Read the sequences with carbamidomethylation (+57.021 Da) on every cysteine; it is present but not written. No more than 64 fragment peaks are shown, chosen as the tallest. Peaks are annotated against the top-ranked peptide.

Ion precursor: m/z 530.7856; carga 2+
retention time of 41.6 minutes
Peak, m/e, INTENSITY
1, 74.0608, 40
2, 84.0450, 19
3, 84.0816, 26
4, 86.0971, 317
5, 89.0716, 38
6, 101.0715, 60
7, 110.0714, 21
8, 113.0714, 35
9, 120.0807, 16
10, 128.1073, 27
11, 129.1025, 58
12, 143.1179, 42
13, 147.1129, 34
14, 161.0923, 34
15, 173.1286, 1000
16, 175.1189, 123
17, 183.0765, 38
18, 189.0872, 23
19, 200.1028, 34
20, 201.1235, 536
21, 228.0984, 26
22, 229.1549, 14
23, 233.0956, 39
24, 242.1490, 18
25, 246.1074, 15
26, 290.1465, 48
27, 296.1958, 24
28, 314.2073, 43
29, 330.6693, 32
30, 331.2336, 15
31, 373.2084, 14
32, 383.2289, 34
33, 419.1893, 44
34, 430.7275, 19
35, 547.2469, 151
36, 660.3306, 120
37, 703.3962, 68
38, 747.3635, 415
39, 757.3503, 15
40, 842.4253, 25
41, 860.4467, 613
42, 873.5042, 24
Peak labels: 74.06 = a1 | 84.05 = imm(E-H2O) | 86.10 = imm(L/I) | 101.07 = imm(Q) | 173.13 = a2 | 175.12 = y1 | 201.12 = b2 | 242.15 = int IQ | 290.15 = y2 | 296.20 = b3-H2O | 314.21 = b3 | 330.67 = y5++ | 383.23 = b4-H2O | 419.19 = y3 | 430.73 = y7++ | 547.25 = y4 | 660.33 = y5 | 747.36 = y6 | 860.45 = y7
Top candidate: TVLSIQEDR
Assignment confidence: firm
Other candidates: nothing close
Molecular formula: C44H77N13O17; Error: +0.6 ppm; Intensity explained: 84%; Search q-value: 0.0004; Protein match: Anti-sigma factor antagonist (EHO51_01615, A0A3G8M332); Observed mass: 1059.557 Da

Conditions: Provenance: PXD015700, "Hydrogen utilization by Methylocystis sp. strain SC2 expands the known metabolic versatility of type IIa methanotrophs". Species: Methylocystis hydrogenophila. The sample: strain: SC2; material: cells. The peptides come from proteins digested with trypsin. Acquired on Q Exactive.